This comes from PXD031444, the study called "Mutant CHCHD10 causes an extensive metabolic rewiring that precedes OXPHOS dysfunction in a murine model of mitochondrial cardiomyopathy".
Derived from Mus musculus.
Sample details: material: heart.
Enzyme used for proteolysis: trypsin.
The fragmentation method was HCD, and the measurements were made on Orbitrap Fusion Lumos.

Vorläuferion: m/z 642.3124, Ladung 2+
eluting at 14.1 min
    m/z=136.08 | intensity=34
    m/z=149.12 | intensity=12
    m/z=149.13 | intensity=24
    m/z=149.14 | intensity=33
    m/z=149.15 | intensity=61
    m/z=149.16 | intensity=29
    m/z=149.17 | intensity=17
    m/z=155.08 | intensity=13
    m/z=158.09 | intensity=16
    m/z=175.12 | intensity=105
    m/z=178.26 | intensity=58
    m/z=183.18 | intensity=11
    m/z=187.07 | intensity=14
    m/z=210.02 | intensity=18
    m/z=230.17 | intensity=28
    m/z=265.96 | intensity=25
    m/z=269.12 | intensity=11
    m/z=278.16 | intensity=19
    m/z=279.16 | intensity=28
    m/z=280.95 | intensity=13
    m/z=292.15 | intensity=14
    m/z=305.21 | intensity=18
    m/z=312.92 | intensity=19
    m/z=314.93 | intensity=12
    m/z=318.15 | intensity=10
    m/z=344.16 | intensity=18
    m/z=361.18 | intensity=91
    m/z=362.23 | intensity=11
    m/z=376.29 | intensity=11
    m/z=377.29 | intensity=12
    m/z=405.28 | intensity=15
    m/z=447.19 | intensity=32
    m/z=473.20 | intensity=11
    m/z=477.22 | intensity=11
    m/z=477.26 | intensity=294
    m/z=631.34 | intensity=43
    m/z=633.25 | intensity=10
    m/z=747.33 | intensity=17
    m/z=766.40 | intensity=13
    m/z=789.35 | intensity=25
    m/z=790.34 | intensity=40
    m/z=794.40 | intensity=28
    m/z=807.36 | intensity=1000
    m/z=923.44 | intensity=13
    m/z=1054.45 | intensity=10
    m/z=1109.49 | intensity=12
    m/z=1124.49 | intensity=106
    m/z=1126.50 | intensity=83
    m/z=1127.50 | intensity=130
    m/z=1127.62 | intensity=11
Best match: (+304.21)-GDPGYEGER, 0.99
Elemental formula: C48[13C]7H83N13[15N]2O20
Explained intensity: 68%
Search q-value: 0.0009
Protein match: Collagen alpha-1(VI) chain (Col6a1, Q04857)
Species: Mus musculus
Observed mass: 1282.610 Da
Order not fixed by the main ion series: P3-G4, G7-E8
Identified fragments: 807.36 (y7), 477.26 (b2), 175.12 (y1), 361.18 (y3), 631.34 (b4), 790.34 (y7-NH3), 136.08 (Imm-Y), 447.19 (PGYE internal), 794.40 (b5), 789.35 (y7-H2O), 305.21 (whole tag), 344.16 (y3-NH3), 158.09 (y1-NH3), 187.07 (EG internal), 923.44 (b6), 766.40 (a5), 155.08 (PG internal), 362.23 (b1), 473.20 (y4-NH3), 633.25 (PGYEGE internal), 318.15 (y5-H2O²⁺)